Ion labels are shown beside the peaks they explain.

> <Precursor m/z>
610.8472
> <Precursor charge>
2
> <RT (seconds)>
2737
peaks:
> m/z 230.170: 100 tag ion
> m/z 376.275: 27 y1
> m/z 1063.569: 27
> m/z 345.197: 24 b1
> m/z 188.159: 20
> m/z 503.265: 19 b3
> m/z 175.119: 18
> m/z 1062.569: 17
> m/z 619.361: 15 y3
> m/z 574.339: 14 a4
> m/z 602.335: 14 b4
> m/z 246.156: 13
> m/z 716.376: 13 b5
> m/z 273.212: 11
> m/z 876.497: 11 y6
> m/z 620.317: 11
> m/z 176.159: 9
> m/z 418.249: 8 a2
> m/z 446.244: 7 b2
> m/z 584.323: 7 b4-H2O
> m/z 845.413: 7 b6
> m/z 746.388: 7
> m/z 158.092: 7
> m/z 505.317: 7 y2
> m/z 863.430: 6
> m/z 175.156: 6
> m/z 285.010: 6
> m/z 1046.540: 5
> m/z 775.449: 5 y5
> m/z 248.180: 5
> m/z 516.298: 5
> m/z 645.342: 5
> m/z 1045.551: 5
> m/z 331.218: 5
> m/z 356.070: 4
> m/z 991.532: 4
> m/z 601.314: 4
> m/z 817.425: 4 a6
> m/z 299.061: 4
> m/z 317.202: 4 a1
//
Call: [TMT6plex]-DTGVNEK[TMT6plex]
Match confidence: confident
Mods: a TMT 6/10/11-plex tag on the N-terminus and a TMT 6/10/11-plex tag on K7
Mass error: -1.3 ppm
Cleavages seen: 6 of 6
Protein's organism: Homo sapiens
Precursor neutral mass: 1219.680 Da

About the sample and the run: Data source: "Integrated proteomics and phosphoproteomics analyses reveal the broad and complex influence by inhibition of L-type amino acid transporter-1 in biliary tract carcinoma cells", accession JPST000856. The sample derives from Homo sapiens. Sample conditions: strain: KKU-213; material: biliary tract cancer cells; extract: whole proteome. The protein sample was treated with trypsin for digestion. The data come from Q Exactive.